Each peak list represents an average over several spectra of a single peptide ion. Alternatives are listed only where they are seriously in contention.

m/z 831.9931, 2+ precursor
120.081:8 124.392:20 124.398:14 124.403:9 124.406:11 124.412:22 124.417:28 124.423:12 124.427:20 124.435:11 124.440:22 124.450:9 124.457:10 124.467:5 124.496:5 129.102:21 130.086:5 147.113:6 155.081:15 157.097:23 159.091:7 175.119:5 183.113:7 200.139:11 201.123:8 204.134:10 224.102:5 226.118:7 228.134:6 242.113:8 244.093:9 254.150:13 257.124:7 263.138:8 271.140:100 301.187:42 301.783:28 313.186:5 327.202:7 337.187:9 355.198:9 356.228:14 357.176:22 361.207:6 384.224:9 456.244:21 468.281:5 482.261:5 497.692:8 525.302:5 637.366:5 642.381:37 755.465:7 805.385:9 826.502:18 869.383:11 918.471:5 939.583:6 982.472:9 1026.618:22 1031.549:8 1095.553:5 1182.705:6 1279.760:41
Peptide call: GVNLPGVSIALPALAE[+14.0157]K
Probability: 99%
Theoretical neutral mass: 1661.9716 Da
Intensity explained: 40%
Bond coverage: 11 of 16
Protein: Pyruvate kinase I (pykF, P0AD61)
Location: 157-173
Organism: Escherichia coli
Order not fixed by the main ion series: G1-V2, G6-V7, P12-L14, A15-E16
Assigned peaks:
y1 147.11
y3 361.21
y6 642.38
y7 755.47
y8 826.50
y9 939.58
y10 1026.62
y12 1182.71
y13 1279.76
b2 157.10
b3 271.14
b4 384.22
b7 637.37
y1-NH3 130.09
a2 129.10
a4 356.23
int(PGV) 254.15
int(VNL) 327.20
int(PGVSIA) 525.30

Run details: The sample under study is from Escherichia coli. Precursors were fragmented using HCD.